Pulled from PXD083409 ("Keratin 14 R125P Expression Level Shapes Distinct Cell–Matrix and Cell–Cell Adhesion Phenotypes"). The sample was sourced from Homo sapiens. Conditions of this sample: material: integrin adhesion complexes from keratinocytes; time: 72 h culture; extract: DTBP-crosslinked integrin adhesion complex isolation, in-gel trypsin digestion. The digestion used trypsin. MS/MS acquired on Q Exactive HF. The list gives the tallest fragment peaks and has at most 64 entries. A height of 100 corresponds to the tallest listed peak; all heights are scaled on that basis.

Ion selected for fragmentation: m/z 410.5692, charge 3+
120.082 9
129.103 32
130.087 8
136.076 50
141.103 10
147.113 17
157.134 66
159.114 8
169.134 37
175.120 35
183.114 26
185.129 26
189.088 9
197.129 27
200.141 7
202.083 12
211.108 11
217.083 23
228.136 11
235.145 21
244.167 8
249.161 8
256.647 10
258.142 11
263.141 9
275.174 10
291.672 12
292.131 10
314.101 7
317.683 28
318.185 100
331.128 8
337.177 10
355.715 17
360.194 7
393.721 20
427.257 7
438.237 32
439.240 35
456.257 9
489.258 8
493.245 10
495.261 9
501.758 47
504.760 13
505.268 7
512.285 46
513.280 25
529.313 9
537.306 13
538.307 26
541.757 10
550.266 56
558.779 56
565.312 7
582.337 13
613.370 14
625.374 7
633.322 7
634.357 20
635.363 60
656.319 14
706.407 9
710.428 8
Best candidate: VYLGSPPSGKPK (favoured)
Observed mass: 1228.686 Da
Fragment ions:
120.082 9 unassigned
129.103 32 y1-H2O
130.087 8 y1-NH3
136.076 50 imm. Y
141.103 10 unassigned
147.113 17 y1
157.134 66 unassigned
159.114 8 unassigned
169.134 37 unassigned
175.120 35 unassigned
183.114 26 unassigned
185.129 26 unassigned
189.088 9 unassigned
197.129 27 unassigned
200.141 7 unassigned
202.083 12 unassigned
211.108 11 unassigned
217.083 23 unassigned
228.136 11 unassigned
235.145 21 a2
244.167 8 y2
249.161 8 unassigned
256.647 10 unassigned
258.142 11 unassigned
263.141 9 b2
275.174 10 unassigned
291.672 12 unassigned
292.131 10 unassigned
314.101 7 unassigned
317.683 28 unassigned
318.185 100 unassigned
331.128 8 unassigned
337.177 10 unassigned
355.715 17 y7^2
360.194 7 unassigned
393.721 20 unassigned
427.257 7 unassigned
438.237 32 unassigned
439.240 35 unassigned
456.257 9 unassigned
489.258 8 unassigned
493.245 10 unassigned
495.261 9 unassigned
501.758 47 unassigned
504.760 13 unassigned
505.268 7 unassigned
512.285 46 unassigned
513.280 25 unassigned
529.313 9 unassigned
537.306 13 unassigned
538.307 26 unassigned
541.757 10 unassigned
550.266 56 unassigned
558.779 56 unassigned
565.312 7 unassigned
582.337 13 unassigned
613.370 14 y6
625.374 7 unassigned
633.322 7 unassigned
634.357 20 unassigned
635.363 60 unassigned
656.319 14 unassigned
706.407 9 unassigned
710.428 8 y7